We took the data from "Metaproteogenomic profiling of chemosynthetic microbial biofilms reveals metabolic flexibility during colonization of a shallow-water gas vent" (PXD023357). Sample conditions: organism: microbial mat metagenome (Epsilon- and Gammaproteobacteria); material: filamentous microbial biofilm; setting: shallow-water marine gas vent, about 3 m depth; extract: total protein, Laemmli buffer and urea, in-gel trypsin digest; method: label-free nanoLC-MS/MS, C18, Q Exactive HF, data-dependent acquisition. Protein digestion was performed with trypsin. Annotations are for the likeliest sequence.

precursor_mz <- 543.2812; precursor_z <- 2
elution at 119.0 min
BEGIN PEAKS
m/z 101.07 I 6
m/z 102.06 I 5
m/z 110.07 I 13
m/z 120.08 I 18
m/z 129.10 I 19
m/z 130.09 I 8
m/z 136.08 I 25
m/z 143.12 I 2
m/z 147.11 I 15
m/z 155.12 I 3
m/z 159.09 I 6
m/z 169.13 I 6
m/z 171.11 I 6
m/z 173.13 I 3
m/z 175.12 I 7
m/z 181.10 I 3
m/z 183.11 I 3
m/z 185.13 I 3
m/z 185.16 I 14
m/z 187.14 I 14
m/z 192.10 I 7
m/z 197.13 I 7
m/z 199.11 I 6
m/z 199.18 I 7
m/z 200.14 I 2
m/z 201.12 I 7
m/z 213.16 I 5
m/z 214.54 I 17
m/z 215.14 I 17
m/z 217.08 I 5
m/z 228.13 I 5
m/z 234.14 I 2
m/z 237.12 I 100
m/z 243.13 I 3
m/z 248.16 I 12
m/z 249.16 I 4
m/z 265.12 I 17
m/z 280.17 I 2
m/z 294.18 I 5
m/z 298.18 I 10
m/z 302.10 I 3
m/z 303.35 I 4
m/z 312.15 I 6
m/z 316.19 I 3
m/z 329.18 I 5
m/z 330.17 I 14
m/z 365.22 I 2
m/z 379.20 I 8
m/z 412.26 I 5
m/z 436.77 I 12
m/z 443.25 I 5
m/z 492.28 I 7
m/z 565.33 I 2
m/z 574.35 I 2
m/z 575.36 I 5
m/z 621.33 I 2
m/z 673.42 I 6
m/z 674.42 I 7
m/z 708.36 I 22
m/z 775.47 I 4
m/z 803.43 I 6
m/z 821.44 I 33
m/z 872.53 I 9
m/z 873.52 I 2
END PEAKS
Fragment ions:
102.06: imm(E)
129.10: y1-H2O
130.09: y1-NH3
136.08: imm(Y)
147.11: y1
173.13: LS-CO internal
183.11: LS-H2O internal
201.12: LS internal
215.14: EL-CO internal
217.08: SE internal
237.12: a2
243.13: EL internal
248.16: y2
265.12: b2
312.15: LSE-H2O internal
330.17: LSE internal
379.20: y3
443.25: LSEL internal
492.28: y4
621.33: y5
708.36: y6
803.43: y7-H2O
821.44: y7
Match: TYLSELMTK (confidence 0.99)
Modifications: none | Error: +0.4 ppm | Intensity explained: 58% | Bond coverage: 7 of 8